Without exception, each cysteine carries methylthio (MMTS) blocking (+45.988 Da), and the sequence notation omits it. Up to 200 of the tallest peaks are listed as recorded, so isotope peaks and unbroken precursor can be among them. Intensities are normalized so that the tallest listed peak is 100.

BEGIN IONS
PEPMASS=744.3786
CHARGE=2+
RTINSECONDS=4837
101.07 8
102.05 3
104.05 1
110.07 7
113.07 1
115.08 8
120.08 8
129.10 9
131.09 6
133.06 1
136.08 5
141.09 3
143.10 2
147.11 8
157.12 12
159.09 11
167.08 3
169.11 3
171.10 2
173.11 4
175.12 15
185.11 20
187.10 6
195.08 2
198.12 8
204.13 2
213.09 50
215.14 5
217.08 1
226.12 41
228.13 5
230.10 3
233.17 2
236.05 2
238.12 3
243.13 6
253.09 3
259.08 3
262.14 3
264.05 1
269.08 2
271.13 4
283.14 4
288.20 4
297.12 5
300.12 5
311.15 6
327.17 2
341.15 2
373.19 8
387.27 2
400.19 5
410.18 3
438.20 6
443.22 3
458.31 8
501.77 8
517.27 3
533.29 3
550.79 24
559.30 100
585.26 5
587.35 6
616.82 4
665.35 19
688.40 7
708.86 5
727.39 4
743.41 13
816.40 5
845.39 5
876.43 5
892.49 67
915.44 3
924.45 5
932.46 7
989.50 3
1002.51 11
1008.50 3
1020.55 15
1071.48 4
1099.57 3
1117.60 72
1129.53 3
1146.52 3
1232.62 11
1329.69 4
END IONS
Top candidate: ASPDPQFGTEAVLR [confident, 99%]
PTMs: none | Elemental formula: C65H102N18O22 | Theoretical neutral mass: 1486.7416 Da | Protein match: Extended synaptotagmin-1 (ESYT1, A0A8V1A0A0) | Residues: 863-876 | Measured neutral mass: 1486.743 Da | Order taken from the database: F7-G8
What each peak is:
101.07 → Q immonium
120.08 → F immonium
175.12 → y1
213.09 → internal-PD
226.12 → internal-PQ
238.12 → b3-H2O
288.20 → y2
300.12 → internal-SPD
341.15 → internal-DPQ
373.19 → internal-PQF
387.27 → y3
438.20 → internal-PDPQ
458.31 → y4
501.77 → y9-H2O^2
550.79 → y10-NH3^2
559.30 → y10^2
585.26 → internal-PDPQF
587.35 → y5
616.82 → y11^2
665.35 → y12^2
688.40 → y6
708.86 → y13^2
892.49 → y8
1020.55 → y9
1117.60 → y10
1232.62 → y11
1329.69 → y12

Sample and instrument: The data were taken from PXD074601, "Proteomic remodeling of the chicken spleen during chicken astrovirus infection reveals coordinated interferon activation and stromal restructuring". Sampled organism(s): Gallus gallus. Experimental condition: strain: specific-pathogen-free White Leghorn; material: spleen; time: 4 days post-infection. Proteins were subjected to digestion with trypsin. Source instrument: Q Exactive.